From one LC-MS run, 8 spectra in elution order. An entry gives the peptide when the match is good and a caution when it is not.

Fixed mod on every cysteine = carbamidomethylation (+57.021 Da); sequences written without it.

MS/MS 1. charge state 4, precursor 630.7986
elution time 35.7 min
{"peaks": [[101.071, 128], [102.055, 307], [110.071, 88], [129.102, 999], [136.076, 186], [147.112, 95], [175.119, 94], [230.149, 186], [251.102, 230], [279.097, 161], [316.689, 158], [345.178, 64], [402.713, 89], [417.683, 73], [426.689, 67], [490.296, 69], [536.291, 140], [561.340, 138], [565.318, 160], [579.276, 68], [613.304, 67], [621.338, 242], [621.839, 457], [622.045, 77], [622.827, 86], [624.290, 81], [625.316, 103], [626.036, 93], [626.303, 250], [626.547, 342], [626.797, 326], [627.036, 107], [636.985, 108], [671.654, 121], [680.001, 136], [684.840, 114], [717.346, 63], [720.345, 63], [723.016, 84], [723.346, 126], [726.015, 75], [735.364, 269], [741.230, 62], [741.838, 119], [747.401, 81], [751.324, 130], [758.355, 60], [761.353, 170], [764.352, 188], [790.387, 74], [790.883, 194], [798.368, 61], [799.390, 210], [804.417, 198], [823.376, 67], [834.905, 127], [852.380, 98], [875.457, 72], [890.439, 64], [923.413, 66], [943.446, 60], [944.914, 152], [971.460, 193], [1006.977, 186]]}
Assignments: y1 at 147.112 | y4 at 490.296 | y5 at 561.340 | y6²⁺ at 316.689 | y7 at 747.401 | y8 at 804.417 | y8²⁺ at 402.713 | y9 at 875.457 | y13²⁺ at 684.840 | y14²⁺ at 735.364 | y15²⁺ at 799.390 | y16²⁺ at 834.905 | y19²⁺ at 971.460 | y20²⁺ at 1006.977 | y20³⁺ at 671.654 | y21³⁺ at 726.015 | y22³⁺ at 764.352 | b2 at 230.149 | b3 at 345.178 | b5 at 579.276 | b7 at 751.324 | b8 at 852.380 | b8²⁺ at 426.689 | b9 at 923.413 | b14²⁺ at 741.838 | b15²⁺ at 823.376 | b18²⁺ at 944.914 | y1-H2O at 129.102 | y15-H2O²⁺ at 790.387 | y15-NH3²⁺ at 790.883 | b8-H2O²⁺ at 417.683 | prec-H2O⁴⁺ at 626.303 | prec-NH3⁴⁺ at 626.547 | internal-DY-CO at 251.102 | internal-DY at 279.097 | imm(Q) at 101.071 | imm(Y) at 136.076 | prec-NH3⁴⁺ M+1 at 626.797
Top candidate: TKDYAGDTAQTSKDYAGDAAQKSK, 99%

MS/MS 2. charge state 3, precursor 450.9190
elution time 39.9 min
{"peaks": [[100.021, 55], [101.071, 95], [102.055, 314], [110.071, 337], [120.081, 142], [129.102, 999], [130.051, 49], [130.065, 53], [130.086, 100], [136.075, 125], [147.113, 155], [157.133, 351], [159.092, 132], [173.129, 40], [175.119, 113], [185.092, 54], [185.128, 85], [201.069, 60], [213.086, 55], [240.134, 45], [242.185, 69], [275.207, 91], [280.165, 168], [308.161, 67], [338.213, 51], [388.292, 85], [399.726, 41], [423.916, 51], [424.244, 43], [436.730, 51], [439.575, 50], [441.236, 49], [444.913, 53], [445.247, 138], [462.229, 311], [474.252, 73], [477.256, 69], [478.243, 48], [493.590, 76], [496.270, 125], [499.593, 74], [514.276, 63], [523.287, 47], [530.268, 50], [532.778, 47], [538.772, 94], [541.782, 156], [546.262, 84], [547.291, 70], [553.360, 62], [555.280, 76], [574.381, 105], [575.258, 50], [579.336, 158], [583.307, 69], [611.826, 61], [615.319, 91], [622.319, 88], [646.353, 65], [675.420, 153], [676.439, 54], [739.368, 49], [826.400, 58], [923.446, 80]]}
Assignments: y1 at 147.113 | y2 at 275.207 | y3 at 388.292 | y5 at 675.420 | y5²⁺ at 338.213 | y9²⁺ at 555.280 | y10²⁺ at 611.826 | b2 at 242.185 | b5 at 547.291 | b9²⁺ at 538.772 | y1-H2O at 129.102 | y1-NH3 at 130.086 | y9-CH4SO²⁺ at 523.287 | b5-NH3 at 530.268 | prec-H2O³⁺ at 444.913 | prec-NH3³⁺ at 445.247 | imm(E) at 102.055 | imm(W) at 159.092
Top candidate: KIGM[+15.9949]TETWLKK, 99%

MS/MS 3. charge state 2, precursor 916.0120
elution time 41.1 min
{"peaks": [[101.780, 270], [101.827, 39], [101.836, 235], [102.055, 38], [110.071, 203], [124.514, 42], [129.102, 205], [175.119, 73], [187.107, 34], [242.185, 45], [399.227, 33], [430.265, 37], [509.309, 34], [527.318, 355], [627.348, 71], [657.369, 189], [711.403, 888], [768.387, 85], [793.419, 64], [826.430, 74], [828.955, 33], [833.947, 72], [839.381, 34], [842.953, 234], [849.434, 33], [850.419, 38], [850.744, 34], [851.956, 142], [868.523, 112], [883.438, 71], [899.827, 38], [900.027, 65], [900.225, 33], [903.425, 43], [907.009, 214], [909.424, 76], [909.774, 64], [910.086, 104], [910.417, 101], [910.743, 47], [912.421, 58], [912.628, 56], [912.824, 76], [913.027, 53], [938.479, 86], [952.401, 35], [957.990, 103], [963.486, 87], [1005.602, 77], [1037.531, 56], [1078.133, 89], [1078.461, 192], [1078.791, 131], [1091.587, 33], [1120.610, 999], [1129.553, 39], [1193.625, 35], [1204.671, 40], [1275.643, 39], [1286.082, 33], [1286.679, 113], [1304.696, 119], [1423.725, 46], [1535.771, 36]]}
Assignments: y4 at 430.265 | y5 at 527.318 | y7 at 711.403 | y8 at 826.430 | y9 at 963.486 | y10 at 1091.587 | y11 at 1204.671 | b5 at 627.348 | b7 at 868.523 | b9 at 1120.610 | b11 at 1304.696 | b14²⁺ at 793.419 | b15²⁺ at 842.953 | y1-H2O at 129.102 | y5-H2O at 509.309 | b11-H2O at 1286.679 | b15-H2O²⁺ at 833.947 | prec-H2O²⁺ at 907.009 | internal-SV at 187.107 | internal-LK at 242.185 | imm(E) at 102.055 | imm(H) at 110.071
Top candidate: LREVELKHDPSPPSVK, 90%

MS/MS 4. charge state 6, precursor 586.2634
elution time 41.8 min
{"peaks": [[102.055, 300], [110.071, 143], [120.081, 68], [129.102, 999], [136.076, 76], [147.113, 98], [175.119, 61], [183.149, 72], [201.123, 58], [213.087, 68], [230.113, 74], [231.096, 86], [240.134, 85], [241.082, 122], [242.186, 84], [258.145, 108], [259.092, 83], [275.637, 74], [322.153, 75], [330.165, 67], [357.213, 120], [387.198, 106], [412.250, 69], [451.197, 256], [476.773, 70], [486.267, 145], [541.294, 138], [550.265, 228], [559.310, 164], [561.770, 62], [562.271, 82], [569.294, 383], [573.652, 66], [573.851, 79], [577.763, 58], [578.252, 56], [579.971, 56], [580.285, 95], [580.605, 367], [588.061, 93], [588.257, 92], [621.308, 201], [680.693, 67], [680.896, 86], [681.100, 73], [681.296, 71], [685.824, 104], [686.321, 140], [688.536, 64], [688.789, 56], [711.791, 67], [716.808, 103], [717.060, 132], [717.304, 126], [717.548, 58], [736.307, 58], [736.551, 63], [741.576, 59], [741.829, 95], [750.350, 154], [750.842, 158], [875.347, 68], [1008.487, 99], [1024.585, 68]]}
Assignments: y1 at 175.119 | y2 at 322.153 | y3 at 451.197 | y4 at 550.265 | y4²⁺ at 275.637 | b2 at 242.186 | y3-CH4SO at 387.198 | y4-CH4SO at 486.267 | b9-H2O²⁺ at 476.773 | imm(E) at 102.055 | imm(H) at 110.071
Top candidate: IKETVVGKDDDDDDDHGDGHGGLKDDDVVEM[+15.9949]R, 60%

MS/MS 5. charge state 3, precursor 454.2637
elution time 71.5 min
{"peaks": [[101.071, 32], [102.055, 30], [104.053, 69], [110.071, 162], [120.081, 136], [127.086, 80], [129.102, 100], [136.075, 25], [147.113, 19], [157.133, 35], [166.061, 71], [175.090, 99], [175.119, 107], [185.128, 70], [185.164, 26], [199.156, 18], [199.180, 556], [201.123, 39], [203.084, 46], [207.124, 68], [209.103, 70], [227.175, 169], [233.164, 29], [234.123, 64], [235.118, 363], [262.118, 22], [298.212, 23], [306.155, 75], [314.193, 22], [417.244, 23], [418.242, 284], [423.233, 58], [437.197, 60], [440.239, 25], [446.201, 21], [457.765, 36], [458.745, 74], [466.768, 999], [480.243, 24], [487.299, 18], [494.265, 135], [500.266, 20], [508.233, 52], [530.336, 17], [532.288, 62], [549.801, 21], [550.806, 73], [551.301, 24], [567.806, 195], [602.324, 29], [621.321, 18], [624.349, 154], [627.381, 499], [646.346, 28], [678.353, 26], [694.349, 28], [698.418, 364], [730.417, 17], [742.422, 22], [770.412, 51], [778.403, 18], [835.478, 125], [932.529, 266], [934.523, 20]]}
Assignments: y1 at 175.119 | y3 at 417.244 | y5 at 627.381 | y5²⁺ at 314.193 | y6 at 698.418 | y7 at 835.478 | y7²⁺ at 418.242 | y8 at 932.529 | y8²⁺ at 466.768 | y9²⁺ at 532.288 | y10²⁺ at 567.806 | y11²⁺ at 624.349 | b2 at 227.175 | b3 at 298.212 | y8-H2O²⁺ at 457.765 | a2 at 199.180 | internal-LA-CO at 157.133 | internal-AM-CO at 175.090 | internal-LA at 185.128 | internal-AM at 203.084 | internal-PH-CO at 207.124 | internal-HA at 209.103 | internal-PH at 235.118 | internal-PHA at 306.155 | internal-AMPH at 437.197 | imm(E) at 102.055 | imm(M) at 104.053 | imm(H) at 110.071
Top candidate: LLAMPHAPLLER, 99%

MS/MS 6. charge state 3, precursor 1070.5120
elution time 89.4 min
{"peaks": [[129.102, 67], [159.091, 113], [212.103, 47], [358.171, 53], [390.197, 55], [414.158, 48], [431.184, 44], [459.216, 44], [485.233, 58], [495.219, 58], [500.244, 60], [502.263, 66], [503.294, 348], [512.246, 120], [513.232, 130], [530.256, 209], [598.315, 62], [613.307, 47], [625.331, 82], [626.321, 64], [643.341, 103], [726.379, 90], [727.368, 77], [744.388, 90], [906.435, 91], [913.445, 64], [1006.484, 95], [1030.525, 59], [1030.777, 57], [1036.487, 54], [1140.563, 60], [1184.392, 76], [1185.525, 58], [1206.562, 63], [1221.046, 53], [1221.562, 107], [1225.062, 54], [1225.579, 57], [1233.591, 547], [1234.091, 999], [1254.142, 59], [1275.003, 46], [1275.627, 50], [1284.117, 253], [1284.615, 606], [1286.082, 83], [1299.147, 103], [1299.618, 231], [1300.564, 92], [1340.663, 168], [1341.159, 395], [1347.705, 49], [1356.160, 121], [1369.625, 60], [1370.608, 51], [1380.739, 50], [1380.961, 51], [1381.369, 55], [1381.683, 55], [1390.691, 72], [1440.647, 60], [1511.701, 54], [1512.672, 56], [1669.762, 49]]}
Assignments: y3 at 390.197 | y7 at 906.435 | y10 at 1206.562 | y11 at 1369.625 | y12 at 1440.647 | y13 at 1511.701 | y15 at 1669.762 | y24²⁺ at 1233.591 | y25²⁺ at 1284.117 | y26²⁺ at 1340.663 | b5 at 431.184 | b6 at 530.256 | b7 at 643.341 | b8 at 744.388 | y1-H2O at 129.102 | y24-NH3²⁺ at 1225.062 | y27-NH3²⁺ at 1381.683 | b3-H2O at 212.103 | b5-NH3 at 414.158 | b6-H2O at 512.246 | b6-NH3 at 513.232 | b7-H2O at 625.331 | b7-NH3 at 626.321 | b8-H2O at 726.379 | b8-NH3 at 727.368 | a6 at 502.263 | internal-GSNV at 358.171 | y24²⁺ M+1 at 1234.091 | y25²⁺ M+1 at 1284.615 | y26²⁺ M+1 at 1341.159
Top candidate: ATGSNVITPGGLAAMAQSAAAYNADCKLDQDK, 90%

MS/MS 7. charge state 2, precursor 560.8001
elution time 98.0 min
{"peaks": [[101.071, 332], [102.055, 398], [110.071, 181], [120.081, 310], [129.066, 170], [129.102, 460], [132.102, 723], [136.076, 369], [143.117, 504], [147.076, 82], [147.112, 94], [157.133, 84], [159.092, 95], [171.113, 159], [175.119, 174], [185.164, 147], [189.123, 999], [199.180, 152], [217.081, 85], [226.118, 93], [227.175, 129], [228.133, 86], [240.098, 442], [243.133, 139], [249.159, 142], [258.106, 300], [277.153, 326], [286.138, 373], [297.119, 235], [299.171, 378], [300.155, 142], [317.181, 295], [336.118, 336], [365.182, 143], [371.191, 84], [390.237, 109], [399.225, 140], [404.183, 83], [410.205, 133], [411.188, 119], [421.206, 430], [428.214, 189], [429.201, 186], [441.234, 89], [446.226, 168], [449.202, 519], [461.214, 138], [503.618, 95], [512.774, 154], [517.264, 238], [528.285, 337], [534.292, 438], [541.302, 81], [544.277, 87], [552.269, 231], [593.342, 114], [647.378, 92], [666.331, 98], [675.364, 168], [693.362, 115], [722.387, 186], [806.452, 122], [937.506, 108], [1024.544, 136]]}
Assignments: y1 at 132.102 | y2 at 189.123 | y3 at 317.181 | y4 at 446.226 | b2 at 171.113 | b3 at 286.138 | b4 at 449.202 | b6 at 675.364 | y3-H2O at 299.171 | y3-NH3 at 300.155 | y4-H2O at 428.214 | y4-NH3 at 429.201 | y5-H2O at 541.302 | b5-H2O at 544.277 | a2 at 143.117 | a4 at 421.206 | a6 at 647.378 | internal-GDY at 336.118 | internal-LEQ at 371.191 | internal-YLL at 390.237 | imm(Q) at 101.071 | imm(E) at 102.055 | imm(Y) at 136.076
Top candidate: LGDYLLEQGL, 50%; alternatively LGDYLIEQGL, 50%
I/L variants: identical fragment masses.

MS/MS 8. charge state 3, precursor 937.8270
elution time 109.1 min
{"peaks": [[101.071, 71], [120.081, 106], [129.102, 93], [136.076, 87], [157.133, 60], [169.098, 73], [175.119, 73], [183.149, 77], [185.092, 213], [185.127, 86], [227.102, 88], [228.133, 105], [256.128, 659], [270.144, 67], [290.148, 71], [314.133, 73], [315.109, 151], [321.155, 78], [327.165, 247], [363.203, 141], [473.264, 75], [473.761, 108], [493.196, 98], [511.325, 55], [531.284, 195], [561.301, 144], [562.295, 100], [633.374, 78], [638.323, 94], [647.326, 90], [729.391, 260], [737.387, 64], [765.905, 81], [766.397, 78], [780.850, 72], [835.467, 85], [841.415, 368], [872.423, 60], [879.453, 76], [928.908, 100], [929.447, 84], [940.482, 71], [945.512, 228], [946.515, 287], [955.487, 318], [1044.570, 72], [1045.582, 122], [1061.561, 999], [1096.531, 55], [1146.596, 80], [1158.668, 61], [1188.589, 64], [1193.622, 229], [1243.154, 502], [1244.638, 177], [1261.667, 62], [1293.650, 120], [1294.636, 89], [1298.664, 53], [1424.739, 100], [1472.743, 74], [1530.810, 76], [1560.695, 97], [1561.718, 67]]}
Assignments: y1 at 175.119 | y5 at 633.374 | y7 at 835.467 | y9 at 1061.561 | y9²⁺ at 531.284 | y11 at 1261.667 | y14 at 1530.810 | y14²⁺ at 765.905 | y24²⁺ at 1243.154 | b2 at 185.092 | b3 at 256.128 | b4 at 327.165 | y11-NH3 at 1244.638 | a3 at 228.133 | internal-AP at 169.098 | internal-PE at 227.102 | internal-APT at 270.144 | internal-APPP at 363.203 | internal-PPPAPT at 561.301 | imm(F) at 120.081
Top candidate: [+42.0106]-AAAAPPPAPTPAPEPATSLPETTPLFTR, 90%

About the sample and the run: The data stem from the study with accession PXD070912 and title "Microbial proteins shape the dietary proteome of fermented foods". Sample conditions: material: tempeh; extract: SDS lysate, S-Trap tryptic peptides. Protease used: trypsin. For these measurements the instrument was Orbitrap Exploris 480 and fragmentation was done by HCD.